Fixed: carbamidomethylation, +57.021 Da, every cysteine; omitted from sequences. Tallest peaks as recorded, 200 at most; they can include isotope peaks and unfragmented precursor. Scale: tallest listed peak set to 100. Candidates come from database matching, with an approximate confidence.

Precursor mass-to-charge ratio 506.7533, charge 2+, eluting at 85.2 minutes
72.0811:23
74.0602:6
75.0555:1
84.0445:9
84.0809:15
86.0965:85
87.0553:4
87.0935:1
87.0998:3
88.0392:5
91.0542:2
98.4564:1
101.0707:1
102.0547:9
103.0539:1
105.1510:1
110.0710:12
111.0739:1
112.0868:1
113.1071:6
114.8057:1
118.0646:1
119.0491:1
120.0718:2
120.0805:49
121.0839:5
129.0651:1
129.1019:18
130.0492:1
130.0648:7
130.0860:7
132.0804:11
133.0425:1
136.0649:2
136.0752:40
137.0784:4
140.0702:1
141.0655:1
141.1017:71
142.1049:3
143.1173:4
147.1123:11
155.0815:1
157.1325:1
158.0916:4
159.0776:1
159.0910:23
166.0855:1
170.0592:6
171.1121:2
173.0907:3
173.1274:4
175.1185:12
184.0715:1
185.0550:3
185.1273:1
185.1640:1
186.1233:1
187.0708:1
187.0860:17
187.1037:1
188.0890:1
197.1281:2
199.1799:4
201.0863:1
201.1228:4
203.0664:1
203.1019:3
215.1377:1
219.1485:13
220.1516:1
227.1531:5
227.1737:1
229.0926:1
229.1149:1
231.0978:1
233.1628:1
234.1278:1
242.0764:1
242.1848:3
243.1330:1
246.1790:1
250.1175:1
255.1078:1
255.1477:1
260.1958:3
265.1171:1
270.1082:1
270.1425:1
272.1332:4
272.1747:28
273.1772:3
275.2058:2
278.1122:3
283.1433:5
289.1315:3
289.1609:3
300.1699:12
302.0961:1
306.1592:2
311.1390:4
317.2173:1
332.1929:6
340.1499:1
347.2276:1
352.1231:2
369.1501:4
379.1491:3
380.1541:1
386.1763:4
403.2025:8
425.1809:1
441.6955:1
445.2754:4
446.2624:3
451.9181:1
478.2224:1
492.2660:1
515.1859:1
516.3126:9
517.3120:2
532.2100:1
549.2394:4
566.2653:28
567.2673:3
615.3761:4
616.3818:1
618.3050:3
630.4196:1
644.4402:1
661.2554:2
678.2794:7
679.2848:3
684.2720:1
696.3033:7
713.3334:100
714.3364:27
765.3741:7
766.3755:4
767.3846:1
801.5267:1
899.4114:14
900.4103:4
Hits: {"LWFYNNR": "almost certain, 99%"}
Modified residues: none | Theoretical neutral mass: 1011.4926 Da | Matched intensity: 54% | Cleavages seen: 6 of 6 | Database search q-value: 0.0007 | Precursor neutral mass: 1011.492 Da | Order not shown by the fragments: none
Assigned peaks: 175.1185 [y1], 289.1609 [y2], 403.2025 [y3], 566.2653 [y4], 713.3334 [y5], 899.4114 [y6], 300.1699 [b2], 158.0916 [y1-NH3], 272.1332 [y2-NH3], 386.1763 [y3-NH3], 549.2394 [y4-NH3], 696.3033 [y5-NH3], 441.6955 [y6-NH3++], 272.1747 [a2], 229.0926 [internal-NN], 250.1175 [internal-YN-CO], 278.1122 [internal-YN], 283.1433 [internal-FY-CO], 311.1390 [internal-FY], 425.1809 [internal-FYN], 86.0965 [imm L/I], 87.0553 [imm N], 112.0868 [imm R-NH3], 120.0805 [imm F], 136.0752 [imm Y], 159.0910 [imm W], 87.0998 [imm L/I iso1], 121.0839 [imm F iso1], 137.0784 [imm Y iso1], 273.1772 [a2 iso1], 567.2673 [y4 iso1], 714.3364 [y5 iso1], 900.4103 [y6 iso1]

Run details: The material is from Mytilus edulis. Conditions of this sample: material: digestive gland mitochondria; extract: phosphoprotein enrichment; treatment: normoxic control. Digestion of the proteins employed trypsin. Acquisition was done on Q Exactive.